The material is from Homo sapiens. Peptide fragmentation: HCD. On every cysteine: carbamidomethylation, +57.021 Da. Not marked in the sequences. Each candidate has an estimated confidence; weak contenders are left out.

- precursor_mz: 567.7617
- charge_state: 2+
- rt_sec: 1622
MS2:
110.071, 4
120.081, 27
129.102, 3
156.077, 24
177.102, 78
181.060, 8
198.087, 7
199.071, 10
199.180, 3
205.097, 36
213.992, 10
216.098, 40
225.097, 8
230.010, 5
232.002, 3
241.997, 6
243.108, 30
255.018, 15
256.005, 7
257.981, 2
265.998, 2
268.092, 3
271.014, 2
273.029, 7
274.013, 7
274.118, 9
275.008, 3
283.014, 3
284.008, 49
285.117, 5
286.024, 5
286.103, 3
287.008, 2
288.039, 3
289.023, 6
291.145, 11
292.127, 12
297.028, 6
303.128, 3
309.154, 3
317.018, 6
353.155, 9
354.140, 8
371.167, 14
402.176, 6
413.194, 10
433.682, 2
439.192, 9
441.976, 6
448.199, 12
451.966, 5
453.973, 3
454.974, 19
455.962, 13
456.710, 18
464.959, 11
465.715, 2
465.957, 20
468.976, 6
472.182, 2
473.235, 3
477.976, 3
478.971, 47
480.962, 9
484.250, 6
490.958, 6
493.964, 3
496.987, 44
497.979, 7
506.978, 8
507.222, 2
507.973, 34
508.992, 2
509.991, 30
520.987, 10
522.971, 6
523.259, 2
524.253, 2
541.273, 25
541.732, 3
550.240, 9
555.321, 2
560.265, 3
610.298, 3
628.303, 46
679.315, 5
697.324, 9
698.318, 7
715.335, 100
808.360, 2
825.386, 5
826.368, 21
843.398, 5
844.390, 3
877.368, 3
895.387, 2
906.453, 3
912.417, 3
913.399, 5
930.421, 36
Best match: GFSQSSGLQSH
Assignment confidence: 0.99
Modified residues: none; Intensity explained: 53%; Protein's organism: Homo sapiens; Observed mass: 1133.509 Da
Ion assignments: 156.077 y1+ +H | 243.108 y2+ +S | 371.167 y3+ +Q | 484.250 y4+ +L | 541.273 y5+ +G | 628.303 y6+ +S | 715.335 y7+ +S | 843.398 y8+ +Q | 930.421 y9+ +S | 465.715 y9++ | 205.097 b2+ +GF | 292.127 b3+ +S | 507.222 b5+ +QS | 225.097 y2-H2O+ | 353.155 y3-H2O+ | 354.140 y3-NH3+ | 523.259 y5-H2O+ | 610.298 y6-H2O+ | 697.324 y7-H2O+ | 825.386 y8-H2O+ | 826.368 y8-NH3+ | 413.194 y8-H2O++ | 912.417 y9-H2O+ | 913.399 y9-NH3+ | 456.710 y9-H2O++ | 274.118 b3-H2O+ | 402.176 b4-H2O+ | 177.102 a2+ | 198.087 int SQ-H2O | 216.098 int SQ | 285.117 int SQS-H2O | 303.128 int SQS | 110.071 H immonium | 120.081 F immonium